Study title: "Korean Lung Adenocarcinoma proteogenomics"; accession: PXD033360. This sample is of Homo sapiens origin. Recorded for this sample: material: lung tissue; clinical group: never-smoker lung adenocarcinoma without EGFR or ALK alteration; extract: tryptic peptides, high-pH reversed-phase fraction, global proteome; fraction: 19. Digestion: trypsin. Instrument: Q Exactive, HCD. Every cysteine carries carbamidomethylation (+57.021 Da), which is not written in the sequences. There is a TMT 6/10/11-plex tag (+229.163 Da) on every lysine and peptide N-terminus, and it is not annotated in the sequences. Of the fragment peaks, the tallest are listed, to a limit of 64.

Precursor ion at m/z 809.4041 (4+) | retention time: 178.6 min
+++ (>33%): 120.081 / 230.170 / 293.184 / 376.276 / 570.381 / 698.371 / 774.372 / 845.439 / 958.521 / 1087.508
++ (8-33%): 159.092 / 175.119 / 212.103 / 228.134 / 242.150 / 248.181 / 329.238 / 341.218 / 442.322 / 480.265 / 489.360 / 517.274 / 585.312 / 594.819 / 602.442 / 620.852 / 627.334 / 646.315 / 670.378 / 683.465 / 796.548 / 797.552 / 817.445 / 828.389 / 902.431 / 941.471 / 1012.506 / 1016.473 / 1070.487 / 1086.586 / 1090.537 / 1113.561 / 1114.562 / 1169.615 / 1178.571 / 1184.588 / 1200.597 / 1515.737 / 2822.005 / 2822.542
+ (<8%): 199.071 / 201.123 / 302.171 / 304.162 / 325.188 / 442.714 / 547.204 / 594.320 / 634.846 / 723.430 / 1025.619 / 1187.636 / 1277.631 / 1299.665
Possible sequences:
- SYFAFLQTVTGSGMSEVIANQGAENVER - 99%
PTMs: only the fixed ones; Monoisotopic mass: 3233.5866 Da; Precursor mass error: +0.2 ppm; Explained intensity: 56%; Protein: Exportin-T (XPOT, O43592); Protein positions: 797-824; Precursor neutral mass: 3233.587 Da; Residues whose order the peaks leave open: S1-Y2, V9-M14, S15-E16, G22-A23, N25-V26
Interpreted peaks:
- imm F, 120.081
- y1, 175.119
- internal TV, 201.123
- whole tag, 230.170
- internal LQ, 242.150
- internal TVT, 302.171
- y2, 304.162
- y8-H2O^2, 442.714
- b2, 480.265
- y4, 517.274
- b3, 627.334
- y5, 646.315
- a4, 670.378
- b4, 698.371
- y7, 774.372
- a5, 817.445
- b5, 845.439
- y8, 902.431
- b6, 958.521
- y9, 1016.473
- y10-NH3, 1070.487
- b7, 1086.586
- y10, 1087.508
- b8-H2O, 1169.615
- b8, 1187.636
- y11, 1200.597
- y12, 1299.665
- y14, 1515.737